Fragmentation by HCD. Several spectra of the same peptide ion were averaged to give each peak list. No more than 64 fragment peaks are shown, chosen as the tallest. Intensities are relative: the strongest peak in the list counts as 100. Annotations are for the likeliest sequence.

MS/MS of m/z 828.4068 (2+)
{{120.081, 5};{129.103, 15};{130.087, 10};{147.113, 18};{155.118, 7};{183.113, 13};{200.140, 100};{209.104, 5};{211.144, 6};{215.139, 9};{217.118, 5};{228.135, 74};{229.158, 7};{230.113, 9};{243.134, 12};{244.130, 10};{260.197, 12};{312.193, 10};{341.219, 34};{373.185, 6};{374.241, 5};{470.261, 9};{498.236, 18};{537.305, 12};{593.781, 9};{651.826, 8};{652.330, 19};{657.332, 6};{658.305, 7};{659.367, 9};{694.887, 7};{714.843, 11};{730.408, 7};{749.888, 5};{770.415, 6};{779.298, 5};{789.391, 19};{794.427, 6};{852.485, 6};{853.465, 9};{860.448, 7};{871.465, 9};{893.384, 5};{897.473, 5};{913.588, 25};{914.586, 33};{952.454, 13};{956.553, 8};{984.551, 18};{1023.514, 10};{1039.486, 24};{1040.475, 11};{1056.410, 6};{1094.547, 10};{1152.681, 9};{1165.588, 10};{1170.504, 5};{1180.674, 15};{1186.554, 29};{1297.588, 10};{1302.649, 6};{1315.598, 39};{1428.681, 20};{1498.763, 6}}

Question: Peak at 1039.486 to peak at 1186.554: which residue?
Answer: The observed gap, 147.068, agrees with the residue mass of phenylalanine (F), 147.068.

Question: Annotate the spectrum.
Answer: 147.113 (y1), 260.197 (y2), 374.241 (y3), 537.305 (y4), 652.330 (y5), 789.391 (y6), 952.454 (y7), 1039.486 (y8), 1186.554 (y9), 593.781 (y9(2+)), 1315.598 (y10), 658.305 (y10(2+)), 1428.681 (y11), 714.843 (y11(2+)), 228.135 (b2), 341.219 (b3), 470.261 (b4), 129.103 (y1-H2O), 130.087 (y1-NH3), 1297.588 (y10-H2O), 200.140 (a2), 215.139 (int IE-CO), 243.134 (int IE), 120.081 (imm F), 1040.475 (y8 M+1)

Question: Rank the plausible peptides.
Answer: NLIEFSYHDYNLK, firm, 99%

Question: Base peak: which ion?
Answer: The peak at m/z 200.140 belongs to a2, i.e. the first 2 residues (NL), charge 1+, minus CO.

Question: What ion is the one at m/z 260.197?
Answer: m/z: 260.197 | Ion: y2 | Description: the last 2 residues (LK), charge 1+

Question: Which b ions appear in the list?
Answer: b2, b3 and b4.

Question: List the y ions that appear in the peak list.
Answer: y1, y2, y3, y4, y5, y6, y7, y8, y9, y10 and y11.